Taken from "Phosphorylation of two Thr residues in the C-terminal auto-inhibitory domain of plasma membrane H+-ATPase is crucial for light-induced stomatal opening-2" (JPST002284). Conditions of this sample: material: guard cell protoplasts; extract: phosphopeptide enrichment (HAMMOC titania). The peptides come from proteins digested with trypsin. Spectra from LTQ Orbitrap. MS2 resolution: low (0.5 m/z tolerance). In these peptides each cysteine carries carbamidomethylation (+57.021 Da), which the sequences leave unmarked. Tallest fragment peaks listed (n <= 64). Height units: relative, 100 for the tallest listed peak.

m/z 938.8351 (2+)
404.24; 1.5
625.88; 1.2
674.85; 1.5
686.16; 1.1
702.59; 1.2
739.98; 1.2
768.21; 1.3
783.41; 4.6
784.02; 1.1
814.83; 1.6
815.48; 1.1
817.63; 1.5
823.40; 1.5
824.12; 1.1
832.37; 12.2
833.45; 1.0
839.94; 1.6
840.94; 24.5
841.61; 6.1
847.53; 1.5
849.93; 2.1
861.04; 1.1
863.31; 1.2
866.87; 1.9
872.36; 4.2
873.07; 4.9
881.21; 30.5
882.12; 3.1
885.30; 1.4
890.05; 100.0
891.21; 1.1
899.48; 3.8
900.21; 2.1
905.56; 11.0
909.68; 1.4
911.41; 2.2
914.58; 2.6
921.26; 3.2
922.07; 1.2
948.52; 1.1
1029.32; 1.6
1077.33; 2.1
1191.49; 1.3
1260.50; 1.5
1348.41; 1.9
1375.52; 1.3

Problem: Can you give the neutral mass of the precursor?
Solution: 1875.656 Da, found by subtracting 1.00728 from the m/z and multiplying the difference by 2.

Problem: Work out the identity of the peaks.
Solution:
y13(2+) 832.37
b9 1077.33
y7-18 911.41
y14-18(2+) 873.07
b11-98 1260.50
b12-98 1375.52
parent-98(2+) 890.05

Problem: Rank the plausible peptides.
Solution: NVSLDS[Phospho]HDENS[Phospho]DQEK (prob. 95%)